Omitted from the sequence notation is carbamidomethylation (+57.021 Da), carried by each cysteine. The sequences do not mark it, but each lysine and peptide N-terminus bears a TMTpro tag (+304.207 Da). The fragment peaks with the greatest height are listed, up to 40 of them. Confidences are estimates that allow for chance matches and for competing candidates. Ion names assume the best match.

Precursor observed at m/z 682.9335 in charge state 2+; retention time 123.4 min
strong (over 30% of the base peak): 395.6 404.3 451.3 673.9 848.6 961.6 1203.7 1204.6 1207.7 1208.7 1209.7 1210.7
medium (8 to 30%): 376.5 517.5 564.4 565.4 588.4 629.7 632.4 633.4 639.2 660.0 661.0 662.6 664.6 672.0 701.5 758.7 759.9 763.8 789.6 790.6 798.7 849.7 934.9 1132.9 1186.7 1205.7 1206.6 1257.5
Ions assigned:
848.6 y7
961.6 y8
404.3 b1
588.4 b3
701.5 b4
376.5 a1
517.5 b2 or y4
673.9 parent-H2O++
849.7 y7 isotope
Top candidate: VLALFQLTR
Confidence: firm
Modifications: only the fixed ones; Mass error: +0.9 ppm; Matched intensity: 24%; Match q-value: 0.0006; Protein's organism: Mus musculus; Neutral mass: 1363.852 Da; Stretches of unproven order: F5-R9

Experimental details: Sample origin: Mus musculus. Experimental condition: material: retina; mixed conditions: nine mouse strains at 4, 12 and 18 months, both sexes, plus pooled carrier channel. The protein sample was treated with trypsin for digestion. The spectra come from Orbitrap Eclipse, and fragmentation was by CID. Fragment m/z values are accurate only to about 0.5.